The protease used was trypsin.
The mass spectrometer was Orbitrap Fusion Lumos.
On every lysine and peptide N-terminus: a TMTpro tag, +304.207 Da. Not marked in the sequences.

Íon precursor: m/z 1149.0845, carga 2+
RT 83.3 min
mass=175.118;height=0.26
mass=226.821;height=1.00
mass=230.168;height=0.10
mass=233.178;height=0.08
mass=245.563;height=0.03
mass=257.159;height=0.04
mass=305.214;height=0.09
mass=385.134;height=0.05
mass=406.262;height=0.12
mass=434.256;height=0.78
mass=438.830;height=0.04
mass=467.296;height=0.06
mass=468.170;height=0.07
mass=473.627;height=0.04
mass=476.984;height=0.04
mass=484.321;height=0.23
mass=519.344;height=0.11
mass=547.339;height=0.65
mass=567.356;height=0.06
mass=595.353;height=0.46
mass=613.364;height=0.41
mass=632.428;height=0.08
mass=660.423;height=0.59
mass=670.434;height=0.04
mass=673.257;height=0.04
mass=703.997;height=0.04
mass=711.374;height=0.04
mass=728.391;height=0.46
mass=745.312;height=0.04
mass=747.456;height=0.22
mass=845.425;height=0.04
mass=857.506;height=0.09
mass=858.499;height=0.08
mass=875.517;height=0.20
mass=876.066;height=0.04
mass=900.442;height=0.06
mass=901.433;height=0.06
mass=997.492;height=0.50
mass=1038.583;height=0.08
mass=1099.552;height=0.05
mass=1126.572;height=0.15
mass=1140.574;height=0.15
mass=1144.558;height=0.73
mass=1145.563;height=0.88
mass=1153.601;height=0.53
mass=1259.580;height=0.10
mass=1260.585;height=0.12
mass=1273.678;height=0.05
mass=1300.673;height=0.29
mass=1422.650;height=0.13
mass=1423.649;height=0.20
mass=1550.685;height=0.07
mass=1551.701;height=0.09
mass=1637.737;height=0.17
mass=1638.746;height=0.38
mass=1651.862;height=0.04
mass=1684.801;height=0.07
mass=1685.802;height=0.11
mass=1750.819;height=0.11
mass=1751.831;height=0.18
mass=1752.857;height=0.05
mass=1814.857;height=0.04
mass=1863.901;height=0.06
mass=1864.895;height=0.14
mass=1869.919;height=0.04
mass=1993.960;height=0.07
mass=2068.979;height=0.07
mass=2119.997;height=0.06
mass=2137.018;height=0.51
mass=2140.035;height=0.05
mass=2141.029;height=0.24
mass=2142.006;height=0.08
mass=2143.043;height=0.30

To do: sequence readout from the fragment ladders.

The 2+ precursor ion, m/z 1149.0845, has neutral mass 2296.154 Da.

We read the y series from the C-terminus, starting from water plus a proton (19.018):
y1 175.118: +156.100 = R
y? 484.321: +309.203 = a stretch that the mass alone does not identify
y? 613.364: +129.043 = a gap consistent with E
y? 728.391: +115.027 = D
y? 900.442: +172.051 = a mass that would fit D + G
y? 997.492: +97.050 = P
y? 1144.558: +147.066 = F
y? 1259.580: +115.022 = D
y? 1422.650: +163.070 = Y
y? 1637.737: +215.087 = a mass that would fit N + T, or Q + S
y? 1750.819: +113.082 = L/I
y? 1863.901: +113.082 = L/I
Delta mass, final y ion to intact peptide (MH+): 433.26 = E with the terminal +304.21

Reading from the N-terminal end, the b series starts at a proton (1.007):
b1 434.256: +433.249 = E with the terminal +304.21
b2 547.339: +113.083 = L/I
b3 660.423: +113.084 = L/I
b4 747.456: +87.033 = S
b5 875.517: +128.061 = Q
b6 1038.583: +163.066 = Y
b7 1153.601: +115.018 = D
b8 1300.673: +147.072 = F
b? 1684.801: +384.128 = a stretch that the mass alone does not identify

Combined: ELLSQYDFP[172.051]D[129.043][309.203]R. These steps give only the mass of each gap. Each L may be isoleucine.

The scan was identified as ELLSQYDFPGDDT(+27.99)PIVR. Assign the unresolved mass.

172.051 Da is GD, whose residues add up to 172.048.
129.043 Da is T(+27.99), whose residues add up to 129.043.
309.203 Da is PIV, whose residues add up to 309.205.
Whole peptide: calculated 2296.155 Da, measured 2296.154.

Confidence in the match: good
Identified fragments: 175.118: y(1) +R, 484.321: y(4) +PIV, 613.364: y(5) +T(+27.99), 728.391: y(6) +D, 900.442: y(8) +GD, 997.492: y(9) +P, 1144.558: y(10) +F, 1259.580: y(11) +D, 1422.650: y(12) +Y, 1637.737: y(14) +SQ, 1750.819: y(15) +L, 1863.901: y(16) +L, 434.256: b(1) +E, 547.339: b(2) +L, 660.423: b(3) +L, 747.456: b(4) +S, 875.517: b(5) +Q, 1038.583: b(6) +Y, 1153.601: b(7) +D, 1300.673: b(8) +F, 1684.801: b(12), 257.159: y(2)-NH3, 467.296: y(4)-NH3, 595.353: y(5)-H2O, 857.506: b(5)-H2O, 406.262: a(1), 519.344: a(2), 632.428: a(3), 1140.574: parent-NH3++, 385.134: int PGDD, 305.214: cleaved tag, 1145.563: y(10) M+1, 1260.585: y(11) M+1, 1423.649: y(12) M+1, 1685.802: b(12) M+1, 1751.831: y(15) M+1, 1864.895: y(16) M+1